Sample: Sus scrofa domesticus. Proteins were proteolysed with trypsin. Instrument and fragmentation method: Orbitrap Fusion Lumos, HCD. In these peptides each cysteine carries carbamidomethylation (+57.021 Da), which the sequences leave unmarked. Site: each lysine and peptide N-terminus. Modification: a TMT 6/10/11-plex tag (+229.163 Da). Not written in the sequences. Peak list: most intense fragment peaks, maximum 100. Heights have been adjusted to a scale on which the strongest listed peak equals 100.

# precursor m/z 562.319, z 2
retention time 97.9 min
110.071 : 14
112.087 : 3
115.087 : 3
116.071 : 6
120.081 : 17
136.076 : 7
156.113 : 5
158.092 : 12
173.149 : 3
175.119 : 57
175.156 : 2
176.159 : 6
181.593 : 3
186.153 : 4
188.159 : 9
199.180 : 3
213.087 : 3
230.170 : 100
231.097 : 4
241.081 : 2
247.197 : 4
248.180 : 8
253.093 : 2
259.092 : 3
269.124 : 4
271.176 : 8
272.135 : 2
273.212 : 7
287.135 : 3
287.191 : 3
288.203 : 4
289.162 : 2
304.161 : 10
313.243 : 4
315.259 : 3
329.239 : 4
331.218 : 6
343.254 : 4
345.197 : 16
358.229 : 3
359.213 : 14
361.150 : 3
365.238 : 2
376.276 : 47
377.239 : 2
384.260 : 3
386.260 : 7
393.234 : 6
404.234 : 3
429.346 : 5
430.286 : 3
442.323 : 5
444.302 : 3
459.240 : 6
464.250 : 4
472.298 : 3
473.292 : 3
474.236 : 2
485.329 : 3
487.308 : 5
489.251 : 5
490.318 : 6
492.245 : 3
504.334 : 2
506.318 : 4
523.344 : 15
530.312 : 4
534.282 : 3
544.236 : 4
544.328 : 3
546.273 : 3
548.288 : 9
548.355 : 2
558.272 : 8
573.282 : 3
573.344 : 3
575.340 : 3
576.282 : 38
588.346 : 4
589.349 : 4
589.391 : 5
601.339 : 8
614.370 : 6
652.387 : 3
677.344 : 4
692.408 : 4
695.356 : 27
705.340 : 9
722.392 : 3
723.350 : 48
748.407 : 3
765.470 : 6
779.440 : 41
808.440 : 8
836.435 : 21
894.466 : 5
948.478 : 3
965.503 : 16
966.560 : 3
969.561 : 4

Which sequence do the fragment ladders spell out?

The precursor, m/z 562.319 with charge state 2+, has neutral mass 1122.623 Da.

Starting from water plus a proton (19.018), the y series reads from the C-terminus:
y1 175.119: +156.101 = R
y2 288.203: +113.084 = L/I
y4 548.355: +260.152 = a gap that could be F + L/I
y6 692.408: +144.053 = a gap that could be G + S
y7 779.440: +87.032 = S
From the final y ion to the whole peptide (MH+): 344.19 = D with the terminal +229.16

b series, reading in from the N-terminus, initial value a proton (1.007):
b1 345.197: +344.190 = D with the terminal +229.16
b3 489.251: +144.054 = a gap that could be G + S
b4 576.282: +87.031 = S
b5 723.350: +147.068 = F
b6 836.435: +113.085 = L/I
Subtracting water and the last b ion from MH+: 269.19 = a gap that could be L/I + R

Across the two ladders, b 489.251 to the complement of y 692.408: 57.02 = G

The peptide in the match is DSGSFLLR, at 1122.624 Da by calculation. These steps cannot tell L from I.

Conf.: firm, 99%
Explained peaks: 112.087: R-NH3 immonium | 120.081: F immonium | 158.092: y1-NH3+ | 175.119: y1+ | 230.170: tag ion | 271.176: y2-NH3+ | 288.203: y2+ | 345.197: b1+ | 384.260: y3-NH3+ | 404.234: a2+ | 489.251: b3+ | 548.288: a4+ | 548.355: y4+ | 558.272: b4-H2O+ | 576.282: b4+ | 692.408: y6+ | 695.356: a5+ | 705.340: b5-H2O+ | 723.350: b5+ | 779.440: y7+ | 808.440: a6+ | 836.435: b6+